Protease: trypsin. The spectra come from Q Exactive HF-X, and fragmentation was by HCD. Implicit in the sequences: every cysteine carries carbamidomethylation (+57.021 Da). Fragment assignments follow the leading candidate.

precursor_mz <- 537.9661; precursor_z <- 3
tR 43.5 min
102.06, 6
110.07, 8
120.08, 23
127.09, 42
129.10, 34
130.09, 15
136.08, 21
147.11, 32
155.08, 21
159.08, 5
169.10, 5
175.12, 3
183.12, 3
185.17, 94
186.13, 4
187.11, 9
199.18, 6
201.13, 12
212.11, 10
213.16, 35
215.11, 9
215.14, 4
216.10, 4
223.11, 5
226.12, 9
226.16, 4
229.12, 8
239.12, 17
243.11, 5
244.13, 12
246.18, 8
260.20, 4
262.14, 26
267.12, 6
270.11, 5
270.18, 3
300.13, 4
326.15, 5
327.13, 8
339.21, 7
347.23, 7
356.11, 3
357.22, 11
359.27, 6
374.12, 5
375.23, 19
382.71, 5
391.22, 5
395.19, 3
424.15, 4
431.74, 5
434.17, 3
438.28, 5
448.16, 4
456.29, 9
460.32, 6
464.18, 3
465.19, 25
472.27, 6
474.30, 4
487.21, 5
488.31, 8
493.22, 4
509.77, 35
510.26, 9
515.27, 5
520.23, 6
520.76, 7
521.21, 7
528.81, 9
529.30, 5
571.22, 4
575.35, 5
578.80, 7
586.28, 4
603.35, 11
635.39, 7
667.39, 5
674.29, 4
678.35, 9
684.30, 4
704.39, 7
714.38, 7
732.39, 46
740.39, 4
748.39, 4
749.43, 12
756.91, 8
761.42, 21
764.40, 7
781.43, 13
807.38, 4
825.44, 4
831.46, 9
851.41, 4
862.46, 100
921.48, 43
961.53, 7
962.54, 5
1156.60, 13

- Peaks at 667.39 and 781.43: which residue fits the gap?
  Observed 114.04, residue mass 114.04, matched to asparagine (N).

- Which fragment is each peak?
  {"y1": 147.11, "y2": 246.18, "y3": 359.27, "y4": 474.30, "y6": 732.39, "y7": 831.46, "y10": 1156.60, "y10^2": 578.80, "y13^2": 756.91, "b2": 215.11, "b4": 456.29, "b6": 667.39, "b7": 781.43, "b7^2": 391.22, "y1-H2O": 129.10, "y1-NH3": 130.09, "y6-H2O": 714.38, "b4-H2O": 438.28, "b7-NH3": 764.40, "b7-NH3^2": 382.71, "a2": 187.11, "internal PNN": 326.15, "internal EED-H2O": 356.11, "internal DKL": 357.22, "internal EED": 374.12, "internal EEDL": 487.21, "imm. E": 102.06}

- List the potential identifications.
  VDKLPNNVEEDLVK
Estimated confidence: 99%
Probable co-eluting peptide: LVTGEDLSLK, charge 2, m/z 537.81; its peaks: b2 213.16, y2 260.20, y3 347.23, y4 460.32, y6 704.39, y7 761.42, y8 862.46, y9 961.53